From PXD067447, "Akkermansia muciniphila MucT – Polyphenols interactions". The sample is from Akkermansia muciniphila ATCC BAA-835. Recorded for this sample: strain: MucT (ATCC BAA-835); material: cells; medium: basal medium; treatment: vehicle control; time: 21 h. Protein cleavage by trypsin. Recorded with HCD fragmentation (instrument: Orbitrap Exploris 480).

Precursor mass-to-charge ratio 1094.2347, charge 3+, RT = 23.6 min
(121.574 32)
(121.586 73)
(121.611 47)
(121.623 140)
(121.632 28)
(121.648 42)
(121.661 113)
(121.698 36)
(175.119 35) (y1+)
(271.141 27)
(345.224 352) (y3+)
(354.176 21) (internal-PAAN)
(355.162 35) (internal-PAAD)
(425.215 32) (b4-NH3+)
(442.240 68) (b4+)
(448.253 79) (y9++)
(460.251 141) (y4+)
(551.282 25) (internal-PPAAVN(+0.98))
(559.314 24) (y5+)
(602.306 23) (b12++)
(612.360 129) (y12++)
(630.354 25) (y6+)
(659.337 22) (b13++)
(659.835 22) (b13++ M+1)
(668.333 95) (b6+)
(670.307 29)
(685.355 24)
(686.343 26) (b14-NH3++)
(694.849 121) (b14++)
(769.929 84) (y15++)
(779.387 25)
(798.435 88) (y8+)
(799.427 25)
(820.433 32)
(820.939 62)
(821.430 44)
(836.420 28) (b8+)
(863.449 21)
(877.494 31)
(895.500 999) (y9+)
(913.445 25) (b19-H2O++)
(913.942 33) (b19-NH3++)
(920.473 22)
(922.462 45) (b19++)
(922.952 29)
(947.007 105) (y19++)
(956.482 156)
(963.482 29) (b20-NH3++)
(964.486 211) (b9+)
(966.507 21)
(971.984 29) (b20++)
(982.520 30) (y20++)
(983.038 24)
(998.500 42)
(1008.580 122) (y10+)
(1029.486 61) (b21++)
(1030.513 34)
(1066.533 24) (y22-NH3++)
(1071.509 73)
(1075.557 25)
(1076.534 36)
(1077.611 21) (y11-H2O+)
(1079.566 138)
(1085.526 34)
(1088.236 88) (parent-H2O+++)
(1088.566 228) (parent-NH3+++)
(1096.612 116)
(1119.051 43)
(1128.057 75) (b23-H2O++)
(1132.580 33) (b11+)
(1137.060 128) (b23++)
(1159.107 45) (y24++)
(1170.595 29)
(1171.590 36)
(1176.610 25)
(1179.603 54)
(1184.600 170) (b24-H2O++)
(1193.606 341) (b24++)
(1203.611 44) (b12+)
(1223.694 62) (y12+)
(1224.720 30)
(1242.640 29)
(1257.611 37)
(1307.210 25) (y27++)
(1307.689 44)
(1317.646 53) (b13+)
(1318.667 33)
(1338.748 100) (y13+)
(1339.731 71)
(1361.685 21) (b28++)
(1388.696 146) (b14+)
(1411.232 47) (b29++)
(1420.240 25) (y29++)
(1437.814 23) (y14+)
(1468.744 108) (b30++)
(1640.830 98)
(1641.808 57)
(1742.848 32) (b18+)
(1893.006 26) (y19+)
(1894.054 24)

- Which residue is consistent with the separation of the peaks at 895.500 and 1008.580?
  They sit 113.080 apart, and that matches leucine or isoleucine (L/I) (residue mass 113.084).

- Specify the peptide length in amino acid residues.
  It has 33 residues.

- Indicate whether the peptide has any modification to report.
  Yes, this peptide has deamidation on N30.

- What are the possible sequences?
  TPSRPEPAQPAANAPAADTVDKSLPPAAVN(+0.98)GIR
Confidence in the match: 99%
Also possible: none found